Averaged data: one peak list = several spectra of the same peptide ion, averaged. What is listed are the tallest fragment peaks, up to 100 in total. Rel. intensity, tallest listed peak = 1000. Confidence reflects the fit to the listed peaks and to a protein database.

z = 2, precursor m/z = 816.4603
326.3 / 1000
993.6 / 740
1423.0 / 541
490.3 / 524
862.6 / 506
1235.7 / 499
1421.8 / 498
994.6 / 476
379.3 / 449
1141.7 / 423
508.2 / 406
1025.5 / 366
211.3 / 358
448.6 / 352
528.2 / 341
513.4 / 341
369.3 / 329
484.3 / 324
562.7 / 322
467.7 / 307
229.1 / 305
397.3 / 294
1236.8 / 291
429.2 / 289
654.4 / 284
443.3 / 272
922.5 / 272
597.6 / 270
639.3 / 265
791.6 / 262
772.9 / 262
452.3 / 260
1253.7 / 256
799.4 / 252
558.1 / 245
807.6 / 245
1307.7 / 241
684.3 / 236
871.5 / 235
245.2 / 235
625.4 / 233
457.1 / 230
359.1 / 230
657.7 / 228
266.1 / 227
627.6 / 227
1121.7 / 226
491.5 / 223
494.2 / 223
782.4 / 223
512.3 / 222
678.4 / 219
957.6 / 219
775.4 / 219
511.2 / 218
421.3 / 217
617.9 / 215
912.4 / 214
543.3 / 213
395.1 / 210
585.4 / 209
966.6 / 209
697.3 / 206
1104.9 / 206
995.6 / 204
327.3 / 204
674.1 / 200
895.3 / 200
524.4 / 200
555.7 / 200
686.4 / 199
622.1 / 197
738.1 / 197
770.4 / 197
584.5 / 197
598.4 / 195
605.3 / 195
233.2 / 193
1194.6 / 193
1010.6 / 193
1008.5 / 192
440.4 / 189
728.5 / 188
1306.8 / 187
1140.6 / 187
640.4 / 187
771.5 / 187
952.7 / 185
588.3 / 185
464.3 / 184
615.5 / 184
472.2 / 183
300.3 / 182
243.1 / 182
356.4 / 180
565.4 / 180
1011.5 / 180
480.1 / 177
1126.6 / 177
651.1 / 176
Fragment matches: 266.1 y2 | 379.3 y3 | 508.2 y4 | 791.6 y7 | 862.6 y8 | 993.6 y9 | 1121.7 y10 | 1235.7 y11 | 1306.8 y12 | 1421.8 y13 | 211.3 b2 | 326.3 b3 | 397.3 b4 | 511.2 b5 | 639.3 b6 | 770.4 b7 | 912.4 b9 | 1025.5 b10 | 1253.7 b12 | 490.3 y4-18 | 494.2 b5-17 | 1008.5 b10-17 | 369.3 a4 | 807.6 p-18^2 | 994.6 y9 13C | 1236.8 y11 13C
Call: PLDANQMAALVELL[Label:13C(6)]K
Estimated probability: 0.99
Molecular formula: C66[13C]6H124N18O22S; Monoisotopic mass: 1630.9060 Da; Cleavages seen: 12 of 14; From protein: Aconitate hydratase B (acnB, P36683); Protein positions: 21-35; Taxon: Escherichia coli; Residues whose order the peaks leave open: P1-L2, L14-K15

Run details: This sample is of Escherichia coli origin. Acquired with HCD fragmentation. MS2 resolution: low (0.5 m/z tolerance).